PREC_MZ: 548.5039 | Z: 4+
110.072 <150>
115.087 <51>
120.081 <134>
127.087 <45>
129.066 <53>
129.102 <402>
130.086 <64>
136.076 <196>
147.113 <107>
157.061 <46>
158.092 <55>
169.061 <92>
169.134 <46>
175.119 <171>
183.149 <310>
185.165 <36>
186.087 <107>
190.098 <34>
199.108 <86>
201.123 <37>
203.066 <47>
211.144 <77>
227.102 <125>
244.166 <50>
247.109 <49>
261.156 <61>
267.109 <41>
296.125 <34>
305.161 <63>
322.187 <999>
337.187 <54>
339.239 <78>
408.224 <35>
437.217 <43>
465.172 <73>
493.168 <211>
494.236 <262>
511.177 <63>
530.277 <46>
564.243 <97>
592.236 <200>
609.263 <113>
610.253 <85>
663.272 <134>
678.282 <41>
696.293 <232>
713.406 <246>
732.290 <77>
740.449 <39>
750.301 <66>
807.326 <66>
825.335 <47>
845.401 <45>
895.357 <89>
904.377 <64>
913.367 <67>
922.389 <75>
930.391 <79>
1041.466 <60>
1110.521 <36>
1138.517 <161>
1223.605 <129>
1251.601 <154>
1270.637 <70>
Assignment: EDEHVASYKPIPESDGDFR [very strong]
Mods: none
Theoretical neutral mass: 2189.9865 Da
Explained intensity: 66%
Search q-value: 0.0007
Protein: alpha-glucosidase (LOC118275538, A0A9R0EUG7)
Protein's organism: Spodoptera frugiperda
Order not fixed by the main ion series: E1-H4, A6-I11
Peak identities: [(322.19, "y2"), (183.15, "int. PI-CO"), (494.24, "y4"), (696.29, "y6"), (493.17, "b4-H2O"), (592.24, "b5-H2O"), (136.08, "Imm-Y"), (175.12, "y1"), (1138.52, "b10-H2O"), (1251.60, "b11-H2O"), (110.07, "Imm-H"), (120.08, "Imm-F"), (663.27, "b6-H2O"), (227.10, "int. PE"), (609.26, "y5"), (199.11, "int. PE-CO"), (610.25, "b5"), (339.24, "int. KPI"), (211.14, "int. PI"), (922.39, "y8"), (913.37, "b8-H2O"), (807.33, "y7-H2O"), (750.30, "b7-H2O"), (904.38, "y8-H2O"), (511.18, "b4"), (305.16, "y2-NH3"), (1041.47, "b9-H2O"), (158.09, "y1-NH3"), (203.07, "int. SD"), (825.34, "y7"), (437.22, "y3"), (267.11, "int. EH"), (678.28, "y6-H2O"), (296.13, "y5-H2O++")]

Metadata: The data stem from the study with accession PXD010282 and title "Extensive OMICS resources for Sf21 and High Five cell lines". Organisms in this study: Spodoptera frugiperda and Trichoplusia ni. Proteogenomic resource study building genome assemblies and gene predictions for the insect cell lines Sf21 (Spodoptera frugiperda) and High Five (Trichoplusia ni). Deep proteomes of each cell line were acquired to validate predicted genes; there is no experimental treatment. The sample: strain: Sf21; material: cells; extract: tryptic peptides, high pH reversed-phase prefractionated; method: MaxQuant Andromeda peak list, HCD FTMS. Protease for the digest: trypsin. These are deconvoluted peaks, so an ion of higher charge, the precursor included, can appear at its 1+ m/z.